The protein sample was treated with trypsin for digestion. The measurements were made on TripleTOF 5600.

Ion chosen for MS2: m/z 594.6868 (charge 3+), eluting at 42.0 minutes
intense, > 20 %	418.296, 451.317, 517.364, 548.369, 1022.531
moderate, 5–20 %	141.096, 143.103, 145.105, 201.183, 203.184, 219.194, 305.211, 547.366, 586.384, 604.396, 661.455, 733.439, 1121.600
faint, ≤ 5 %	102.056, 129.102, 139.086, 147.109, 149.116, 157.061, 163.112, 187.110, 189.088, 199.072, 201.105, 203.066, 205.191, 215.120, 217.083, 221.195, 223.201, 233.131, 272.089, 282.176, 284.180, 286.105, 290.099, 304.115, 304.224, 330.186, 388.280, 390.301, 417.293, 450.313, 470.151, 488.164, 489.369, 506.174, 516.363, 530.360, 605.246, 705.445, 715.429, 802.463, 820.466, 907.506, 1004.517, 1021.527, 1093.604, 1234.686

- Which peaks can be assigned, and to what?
  451.317 (y1 +K[+304.2054]) | 548.369 (y2 +P) | 661.455 (y3 +L) | 418.296 (b1 +[+304.2054]-L) | 517.364 (b2 +V) | 604.396 (b3 +S) | 733.439 (b4 +E) | 820.466 (b5 +S) | 907.506 (b6 +S) | 1022.531 (b7 +D) | 1121.600 (b8 +V) | 1234.686 (b9 +L) | 530.360 (y2-18) | 586.384 (b3-18) | 715.429 (b4-18) | 802.463 (b5-18) | 1004.517 (b7-18) | 390.301 (a1) | 489.369 (a2) | 705.445 (a4) | 1093.604 (a8) | 189.088 (int(SE-28)) | 199.072 (int(SE-18)) | 203.066 (int(SD)) | 217.083 (int(SE)) | 272.089 (int(SSD-18)) | 286.105 (int(SES-18)) | 290.099 (int(SSD)) | 304.115 (int(SES)) | 102.056 (imm. E) | 305.211 (whole tag)

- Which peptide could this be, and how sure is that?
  {"[+304.2054]-LVSESSDVLPK[+304.2054]": "confident"}

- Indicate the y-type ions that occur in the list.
  y1, y2 and y3.

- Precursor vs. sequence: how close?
  Theoretical m/z = 594.6871, thus error = -0.6 ppm.

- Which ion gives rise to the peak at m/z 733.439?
  That peak, m/z 733.439, is b4: the first 4 residues (LVSE), charge 1+.